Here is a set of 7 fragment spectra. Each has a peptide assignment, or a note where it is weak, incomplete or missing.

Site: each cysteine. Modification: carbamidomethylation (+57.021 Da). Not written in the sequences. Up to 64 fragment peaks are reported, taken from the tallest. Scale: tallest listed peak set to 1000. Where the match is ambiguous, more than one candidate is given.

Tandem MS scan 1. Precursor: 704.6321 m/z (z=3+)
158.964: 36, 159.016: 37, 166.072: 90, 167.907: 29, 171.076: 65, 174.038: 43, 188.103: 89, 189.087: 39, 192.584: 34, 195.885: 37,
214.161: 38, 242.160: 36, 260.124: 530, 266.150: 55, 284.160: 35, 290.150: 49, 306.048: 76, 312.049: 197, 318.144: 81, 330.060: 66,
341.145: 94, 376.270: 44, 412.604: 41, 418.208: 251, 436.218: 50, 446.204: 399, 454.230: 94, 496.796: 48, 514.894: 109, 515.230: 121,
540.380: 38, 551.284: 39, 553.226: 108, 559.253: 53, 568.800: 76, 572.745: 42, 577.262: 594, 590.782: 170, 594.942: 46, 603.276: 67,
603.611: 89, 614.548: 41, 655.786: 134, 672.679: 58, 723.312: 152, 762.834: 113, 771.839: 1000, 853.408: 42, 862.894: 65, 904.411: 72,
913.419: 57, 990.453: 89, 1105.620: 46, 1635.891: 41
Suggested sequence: unassigned
Observed mass: 2110.874 Da

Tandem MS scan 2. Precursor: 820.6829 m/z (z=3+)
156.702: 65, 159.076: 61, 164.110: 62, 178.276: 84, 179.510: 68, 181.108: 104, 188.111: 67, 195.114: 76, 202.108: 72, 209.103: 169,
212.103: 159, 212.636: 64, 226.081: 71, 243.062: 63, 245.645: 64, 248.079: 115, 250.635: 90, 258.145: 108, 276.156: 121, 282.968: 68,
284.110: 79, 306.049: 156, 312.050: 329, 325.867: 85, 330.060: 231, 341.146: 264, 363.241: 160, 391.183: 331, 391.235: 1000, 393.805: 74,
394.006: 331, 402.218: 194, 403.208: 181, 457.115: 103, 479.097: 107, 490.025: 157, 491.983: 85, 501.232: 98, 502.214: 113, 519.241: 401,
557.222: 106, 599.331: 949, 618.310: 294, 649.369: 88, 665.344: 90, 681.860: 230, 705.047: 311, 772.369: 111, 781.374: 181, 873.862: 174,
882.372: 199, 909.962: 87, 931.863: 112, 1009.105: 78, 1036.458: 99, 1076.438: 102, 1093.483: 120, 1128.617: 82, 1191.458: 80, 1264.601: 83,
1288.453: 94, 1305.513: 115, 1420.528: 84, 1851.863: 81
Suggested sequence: HAPPPVPNETDNDS(+79.97)QYVQDEK (prob. 99%)
Mods: phosphorylation on S14
Elemental formula: C101H151N28O42P
Bonds covered: 13 of 20
Observed mass: 2459.027 Da
Labelled peaks: 276.156 y2 | 391.183 y3 | 519.241 y4 | 618.310 y5 | 781.374 y6 | 1076.438 y8 | 1191.458 y9 | 1305.513 y10 | 1420.528 y11 | 209.103 b2 | 403.208 b4 | 202.108 b4^2 | 250.635 b5^2 | 599.331 b6 | 258.145 y2-H2O | 501.232 y4-H2O | 502.214 y4-NH3 | 1093.483 y9-H3PO4 | 882.372 y15-H3PO4^2 | 181.108 a2 | 195.114 internal PP | 212.103 internal PN | 341.146 internal PNE | 391.235 internal PPPV | 557.222 internal PNETD

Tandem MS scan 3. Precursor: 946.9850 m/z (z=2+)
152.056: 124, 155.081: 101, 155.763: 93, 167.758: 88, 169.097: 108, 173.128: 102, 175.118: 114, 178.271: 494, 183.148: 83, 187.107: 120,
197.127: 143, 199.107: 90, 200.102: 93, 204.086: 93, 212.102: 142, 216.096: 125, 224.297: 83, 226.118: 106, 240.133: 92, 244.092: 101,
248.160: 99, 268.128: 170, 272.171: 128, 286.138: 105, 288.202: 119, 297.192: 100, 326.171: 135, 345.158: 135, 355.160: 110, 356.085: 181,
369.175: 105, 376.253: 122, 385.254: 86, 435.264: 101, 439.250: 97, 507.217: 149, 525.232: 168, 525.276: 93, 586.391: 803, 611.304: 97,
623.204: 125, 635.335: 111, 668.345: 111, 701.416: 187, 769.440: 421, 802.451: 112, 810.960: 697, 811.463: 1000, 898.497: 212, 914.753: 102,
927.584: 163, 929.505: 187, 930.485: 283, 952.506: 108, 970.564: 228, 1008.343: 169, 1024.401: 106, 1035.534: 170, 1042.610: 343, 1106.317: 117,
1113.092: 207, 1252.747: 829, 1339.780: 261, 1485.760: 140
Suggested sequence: SST(+79.97)PTSPIDLIDPIKTK (prob. 80%); else S(+79.97)STPTSPIDLIDPIKTK (prob. 10%); else SS(+79.97)TPTSPIDLIDPIKTK (prob. 5%)
The doubt is over which residue is modified.
Observed mass: 1891.955 Da
Labelled peaks, taking the likeliest candidate: 248.160 y2 | 376.253 y3 | 586.391 y5 | 701.416 y6 | 927.584 y8 | 1042.610 y9 | 1252.747 y11 | 1339.780 y12 | 769.440 y14^2 | 356.085 b3 | 810.960 y15-H3PO4^2 | 355.160 b4-H3PO4 | 623.204 b6-H2O | 268.128 internal PTS-H2O | 286.138 internal PTS | 326.171 internal PID | 439.250 internal PIDL | 611.304 internal PTSPID | 811.463 y15-H3PO4^2 13C

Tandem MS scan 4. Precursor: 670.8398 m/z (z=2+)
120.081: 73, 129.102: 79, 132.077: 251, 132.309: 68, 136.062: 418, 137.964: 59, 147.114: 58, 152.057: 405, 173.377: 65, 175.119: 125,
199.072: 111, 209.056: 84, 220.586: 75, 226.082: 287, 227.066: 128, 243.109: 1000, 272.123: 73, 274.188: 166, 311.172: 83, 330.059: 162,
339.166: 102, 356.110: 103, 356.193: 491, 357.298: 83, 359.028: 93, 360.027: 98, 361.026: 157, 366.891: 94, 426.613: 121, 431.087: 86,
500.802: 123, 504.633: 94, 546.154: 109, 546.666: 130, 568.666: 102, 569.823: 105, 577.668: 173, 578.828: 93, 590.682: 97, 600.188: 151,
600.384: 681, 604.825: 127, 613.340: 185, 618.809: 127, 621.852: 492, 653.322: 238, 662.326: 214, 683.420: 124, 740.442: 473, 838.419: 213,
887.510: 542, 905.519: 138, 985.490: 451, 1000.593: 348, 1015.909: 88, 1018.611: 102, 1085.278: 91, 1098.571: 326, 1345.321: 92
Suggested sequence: NQLFGT(+79.97)PTKVR (prob. 99%)
Mods: phosphorylation on T6
Elemental formula: C56H94N17O19P
Bonds covered: 6 of 10
Observed mass: 1339.665 Da
Labelled peaks: 175.119 y1 | 274.188 y2 | 600.384 y5 | 838.419 y7 | 985.490 y8 | 1098.571 y9 | 243.109 b2 | 356.193 b3 | 683.420 y6-H3PO4 | 740.442 y7-H3PO4 | 887.510 y8-H3PO4 | 1000.593 y9-H3PO4 | 500.802 y9-H3PO4^2 | 226.082 b2-NH3 | 339.166 b3-NH3 | 621.852 p-H3PO4^2 | 662.326 p-NH3^2 | 120.081 F immonium

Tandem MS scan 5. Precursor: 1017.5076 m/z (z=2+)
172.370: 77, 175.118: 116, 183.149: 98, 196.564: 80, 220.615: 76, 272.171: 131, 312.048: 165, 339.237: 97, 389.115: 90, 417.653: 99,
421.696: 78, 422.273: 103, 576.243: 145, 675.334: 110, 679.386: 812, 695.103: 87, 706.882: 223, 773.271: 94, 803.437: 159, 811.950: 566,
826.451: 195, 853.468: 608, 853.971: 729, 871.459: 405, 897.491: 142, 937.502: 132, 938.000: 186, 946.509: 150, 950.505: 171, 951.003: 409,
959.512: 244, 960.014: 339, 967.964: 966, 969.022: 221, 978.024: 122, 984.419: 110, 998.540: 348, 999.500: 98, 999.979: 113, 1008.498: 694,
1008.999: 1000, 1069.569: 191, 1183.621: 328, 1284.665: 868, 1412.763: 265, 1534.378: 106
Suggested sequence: ETT(+79.97)PIKTNATAFPPAAAPR (prob. 95%)
Mods: phosphorylation on T3
Elemental formula: C87H141N24O30P
Bonds covered: 11 of 18
Observed mass: 2033.001 Da
Labelled peaks: 175.118 y1 | 272.171 y2 | 679.386 y7 | 826.451 y8 | 897.491 y9 | 998.540 y10 | 1069.569 y11 | 1183.621 y12 | 1284.665 y13 | 1412.763 y14 | 706.882 y14^2 | 811.950 y16^2 | 803.437 y16-NH3^2 | 853.468 y17-H3PO4^2 | 1008.498 p-H2O^2 | 339.237 internal PIK | 853.971 y17-H3PO4^2 13C | 1008.999 p-H2O^2 13C

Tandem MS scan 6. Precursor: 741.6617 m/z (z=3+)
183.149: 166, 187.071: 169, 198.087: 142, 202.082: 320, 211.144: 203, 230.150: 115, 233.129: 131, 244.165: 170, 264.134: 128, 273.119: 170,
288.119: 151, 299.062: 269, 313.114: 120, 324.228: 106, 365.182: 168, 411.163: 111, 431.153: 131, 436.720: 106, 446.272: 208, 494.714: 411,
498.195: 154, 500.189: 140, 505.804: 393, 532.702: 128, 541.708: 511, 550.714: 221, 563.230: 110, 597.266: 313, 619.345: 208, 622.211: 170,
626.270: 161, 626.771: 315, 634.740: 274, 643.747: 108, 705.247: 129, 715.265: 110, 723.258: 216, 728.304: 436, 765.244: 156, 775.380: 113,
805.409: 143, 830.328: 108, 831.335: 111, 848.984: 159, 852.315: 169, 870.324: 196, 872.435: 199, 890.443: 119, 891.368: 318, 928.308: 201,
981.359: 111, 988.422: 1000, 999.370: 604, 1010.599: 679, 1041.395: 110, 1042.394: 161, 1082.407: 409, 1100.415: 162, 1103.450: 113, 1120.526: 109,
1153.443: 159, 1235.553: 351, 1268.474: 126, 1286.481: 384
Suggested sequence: TKFEIGESGGNDPYMVSS(+79.97)PK (prob. 95%)
Mods: phosphorylation on S18
Elemental formula: C93H144N23O36PS
Bonds covered: 11 of 19
Observed mass: 2221.963 Da
Labelled peaks: 244.165 y2 | 411.163 y3 | 498.195 y4 | 597.266 y5 | 728.304 y6 | 891.368 y7 | 988.422 y8 | 494.714 y8^2 | 1103.450 y9 | 230.150 b2 | 619.345 b5 | 805.409 b7 | 1120.526 b11 | 1235.553 b12 | 890.443 y8-H3PO4 | 202.082 internal SGG

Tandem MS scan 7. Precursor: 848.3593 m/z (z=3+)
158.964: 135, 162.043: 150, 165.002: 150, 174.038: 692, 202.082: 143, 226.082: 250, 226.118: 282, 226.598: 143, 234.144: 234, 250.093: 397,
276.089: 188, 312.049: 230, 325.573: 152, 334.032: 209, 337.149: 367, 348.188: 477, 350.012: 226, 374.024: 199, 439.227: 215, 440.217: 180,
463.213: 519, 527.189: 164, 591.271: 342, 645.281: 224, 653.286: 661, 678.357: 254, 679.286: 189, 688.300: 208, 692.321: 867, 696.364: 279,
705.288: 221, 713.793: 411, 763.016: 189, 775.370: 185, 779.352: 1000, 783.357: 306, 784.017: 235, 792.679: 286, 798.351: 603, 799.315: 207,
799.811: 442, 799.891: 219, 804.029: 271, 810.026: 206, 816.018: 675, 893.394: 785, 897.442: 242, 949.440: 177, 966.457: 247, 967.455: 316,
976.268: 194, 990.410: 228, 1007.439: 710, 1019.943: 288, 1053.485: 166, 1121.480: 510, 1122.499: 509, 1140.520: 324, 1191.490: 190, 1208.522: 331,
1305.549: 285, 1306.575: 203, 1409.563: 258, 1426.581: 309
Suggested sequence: ENKPNLNSSSS(+79.97)PSNNNSTQDNSK (prob. 50%); else ENKPNLNSS(+79.97)SSPSNNNSTQDNSK (prob. 20%); else ENKPNLNSSS(+79.97)SPSNNNSTQDNSK (prob. 15%); else ENKPNLNS(+79.97)SSSPSNNNSTQDNSK (prob. 15%)
The doubt is over which residue is modified.
Observed mass: 2542.056 Da
Labelled peaks, taking the likeliest candidate: 234.144 y2 | 348.188 y3 | 463.213 y4 | 591.271 y5 | 692.321 y6 | 779.352 y7 | 893.394 y8 | 1007.439 y9 | 1121.480 y10 | 1208.522 y11 | 653.286 y12^2 | 696.364 b6 | 897.442 b8 | 990.410 y9-NH3 | 1191.490 y11-NH3 | 226.082 b2-H2O | 226.118 b4-H2O^2 | 678.357 b6-H2O | 440.217 b8-H2O^2 | 966.457 b9-H2O | 967.455 b9-NH3 | 1053.485 b10-H2O | 1140.520 b11-H3PO4 | 202.082 internal NS | 439.227 internal PNLN | 1122.499 y10 13C

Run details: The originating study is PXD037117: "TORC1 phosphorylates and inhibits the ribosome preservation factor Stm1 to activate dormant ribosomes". Species in the dataset: Saccharomyces cerevisiae and Homo sapiens. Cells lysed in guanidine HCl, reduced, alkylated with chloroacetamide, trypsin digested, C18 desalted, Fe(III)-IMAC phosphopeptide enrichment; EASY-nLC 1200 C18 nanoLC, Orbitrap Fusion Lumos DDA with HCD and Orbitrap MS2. Mass spectrometer: Orbitrap Fusion Lumos.